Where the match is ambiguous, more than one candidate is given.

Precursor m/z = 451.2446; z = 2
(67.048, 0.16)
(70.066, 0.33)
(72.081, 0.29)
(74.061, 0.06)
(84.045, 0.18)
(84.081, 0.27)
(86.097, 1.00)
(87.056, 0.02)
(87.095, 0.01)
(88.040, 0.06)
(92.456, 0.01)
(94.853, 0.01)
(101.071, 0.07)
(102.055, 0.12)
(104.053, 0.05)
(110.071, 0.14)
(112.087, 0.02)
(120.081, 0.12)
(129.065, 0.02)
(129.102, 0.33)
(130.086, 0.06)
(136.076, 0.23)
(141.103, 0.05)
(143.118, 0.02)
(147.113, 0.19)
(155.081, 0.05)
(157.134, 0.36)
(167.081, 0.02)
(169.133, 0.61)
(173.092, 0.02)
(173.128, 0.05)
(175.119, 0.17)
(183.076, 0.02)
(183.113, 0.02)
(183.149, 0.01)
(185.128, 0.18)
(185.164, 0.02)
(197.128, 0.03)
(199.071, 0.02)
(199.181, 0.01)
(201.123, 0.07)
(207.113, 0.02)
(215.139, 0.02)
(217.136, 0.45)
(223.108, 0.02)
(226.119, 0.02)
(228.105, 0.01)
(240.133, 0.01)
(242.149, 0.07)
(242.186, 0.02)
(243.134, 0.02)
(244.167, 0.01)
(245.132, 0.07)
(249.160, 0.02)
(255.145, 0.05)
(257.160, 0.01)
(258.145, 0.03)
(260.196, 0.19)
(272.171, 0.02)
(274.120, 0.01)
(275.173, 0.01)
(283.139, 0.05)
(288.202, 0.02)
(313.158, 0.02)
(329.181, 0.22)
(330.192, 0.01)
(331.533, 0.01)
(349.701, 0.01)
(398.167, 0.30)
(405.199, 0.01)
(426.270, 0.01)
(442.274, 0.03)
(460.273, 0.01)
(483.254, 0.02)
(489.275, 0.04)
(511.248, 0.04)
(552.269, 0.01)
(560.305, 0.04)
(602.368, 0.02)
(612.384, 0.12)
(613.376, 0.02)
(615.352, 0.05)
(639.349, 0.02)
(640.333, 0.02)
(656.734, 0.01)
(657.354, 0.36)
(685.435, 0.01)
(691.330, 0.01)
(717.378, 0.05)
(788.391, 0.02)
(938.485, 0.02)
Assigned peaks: y1 147.113; y2 260.196; y5 560.305; y6 657.354; y6++ 329.181; y7 788.391; b2 245.132; y1-H2O 129.102; y1-NH3 130.086; y2-H2O 242.186; y6-H2O 639.349; y6-NH3 640.333; a2 217.136; internal-PGQ 283.139; internal-PGQD 398.167; internal-PGQDI 511.248; immonium P 70.066; immonium Q-NH3 84.045; immonium K-NH3 84.081; immonium L/I 86.097; immonium D 88.040; immonium Q 101.071; immonium M 104.053
Sequences that fit: {"LMPGQDIK": 0.98}
Modified residues: none
Chemical formula: C39H68N10O12S
Calculated mass: 900.4739 Da
Matched intensity: 53%
Bond coverage: 5 of 7
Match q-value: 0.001
Source protein: Succinate dehydrogenase [ubiquinone] iron-sulfur subunit, mitochondrial (TGGT1_215280, A0A125YH78)
Neutral mass: 900.475 Da

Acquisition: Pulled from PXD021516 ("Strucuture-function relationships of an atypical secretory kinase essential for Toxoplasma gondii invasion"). Sample origin: Toxoplasma gondii GT1. Digested with trypsin. The instrument used was Q Exactive Plus.